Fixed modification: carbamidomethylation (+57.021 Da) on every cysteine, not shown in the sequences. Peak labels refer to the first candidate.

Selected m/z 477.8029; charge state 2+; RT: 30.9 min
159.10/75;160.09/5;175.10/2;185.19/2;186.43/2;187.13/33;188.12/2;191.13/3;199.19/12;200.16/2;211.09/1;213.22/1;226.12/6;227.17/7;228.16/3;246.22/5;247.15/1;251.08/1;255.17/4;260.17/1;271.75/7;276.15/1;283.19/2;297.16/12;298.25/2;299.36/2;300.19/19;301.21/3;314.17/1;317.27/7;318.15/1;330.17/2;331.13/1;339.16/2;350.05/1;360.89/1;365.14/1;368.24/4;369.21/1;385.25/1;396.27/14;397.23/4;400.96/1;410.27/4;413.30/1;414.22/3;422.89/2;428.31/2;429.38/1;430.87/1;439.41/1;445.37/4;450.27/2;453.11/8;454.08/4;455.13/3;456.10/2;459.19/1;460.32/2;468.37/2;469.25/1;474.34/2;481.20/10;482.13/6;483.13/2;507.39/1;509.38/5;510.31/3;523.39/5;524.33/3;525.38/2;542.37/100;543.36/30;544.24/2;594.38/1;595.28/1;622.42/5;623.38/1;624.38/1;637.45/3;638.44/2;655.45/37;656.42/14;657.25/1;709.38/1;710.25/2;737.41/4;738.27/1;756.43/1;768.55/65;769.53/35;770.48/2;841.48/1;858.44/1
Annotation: a(2) at 159.10, b(2) at 187.13, y(2) at 246.22, y(5)^2+ at 271.75, b(3) at 300.19, y(3) at 317.27, b(4)-17 at 396.27, b(4)-17 isotope at 397.23, y(4)-17 at 428.31, y(4) at 445.37, y(5) at 542.37, y(5) isotope at 543.36, y(6)-18 at 637.45, y(6) at 655.45, y(6) isotope at 656.42, y(7) at 768.55, y(7) isotope at 769.53
Top hit: SVILPQAVK, probability 99%
Calculated monoisotopic mass: 953.5910 Da
Matched intensity: 69%
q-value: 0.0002
Precursor neutral mass: 953.591 Da
Order not shown by the fragments: S1-V2, V8-K9

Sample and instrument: The proteins had been digested by trypsin. Spectra from Orbitrap Fusion Lumos, fragmentation method HCD. The fragment scans are low resolution (about ±0.5 m/z).